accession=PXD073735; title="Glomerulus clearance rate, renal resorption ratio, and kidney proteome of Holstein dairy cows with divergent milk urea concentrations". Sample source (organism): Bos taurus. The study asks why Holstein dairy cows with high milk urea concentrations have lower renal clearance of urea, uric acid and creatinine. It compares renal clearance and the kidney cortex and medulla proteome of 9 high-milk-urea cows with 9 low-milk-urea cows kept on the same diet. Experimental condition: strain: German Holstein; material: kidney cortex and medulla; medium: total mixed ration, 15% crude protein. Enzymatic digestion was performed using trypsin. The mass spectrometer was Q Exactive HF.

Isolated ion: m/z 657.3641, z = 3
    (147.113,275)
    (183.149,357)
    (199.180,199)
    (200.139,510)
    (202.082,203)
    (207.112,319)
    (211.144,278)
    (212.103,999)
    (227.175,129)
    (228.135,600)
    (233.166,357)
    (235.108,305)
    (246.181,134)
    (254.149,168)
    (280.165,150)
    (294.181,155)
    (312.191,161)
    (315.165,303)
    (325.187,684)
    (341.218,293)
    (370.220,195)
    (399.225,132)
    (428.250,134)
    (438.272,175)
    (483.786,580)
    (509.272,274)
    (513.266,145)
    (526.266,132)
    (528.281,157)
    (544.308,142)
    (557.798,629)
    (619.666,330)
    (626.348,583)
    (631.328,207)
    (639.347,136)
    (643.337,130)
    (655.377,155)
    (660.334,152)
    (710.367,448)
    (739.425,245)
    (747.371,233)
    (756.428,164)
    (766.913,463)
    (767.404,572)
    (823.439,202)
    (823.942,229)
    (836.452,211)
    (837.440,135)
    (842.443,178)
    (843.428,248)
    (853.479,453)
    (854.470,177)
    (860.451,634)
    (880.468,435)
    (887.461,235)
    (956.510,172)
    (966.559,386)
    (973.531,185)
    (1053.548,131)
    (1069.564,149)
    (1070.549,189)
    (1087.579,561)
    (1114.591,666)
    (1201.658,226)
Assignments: 147.113 -> y1; 246.181 -> y2; 509.272 -> y8++; 1114.591 -> y9; 557.798 -> y9++; 631.328 -> y10++; 710.367 -> y12++; 766.913 -> y13++; 619.666 -> y16+++; 211.144 -> b2; 325.187 -> b3; 438.272 -> b4; 183.149 -> a2; 341.218 -> NIL internal; 428.250 -> NILS internal
Best hit: IPNILSAFPHLQEYTVK (confident)
Modified residues: none | Chemical formula: C93H144N22O25 | Calculated monoisotopic mass: 1969.0673 Da | Share of listed intensity explained: 28% | Backbone bonds with an ion: 10 of 16 | Order not shown by the fragments: S6-A7, H10-T15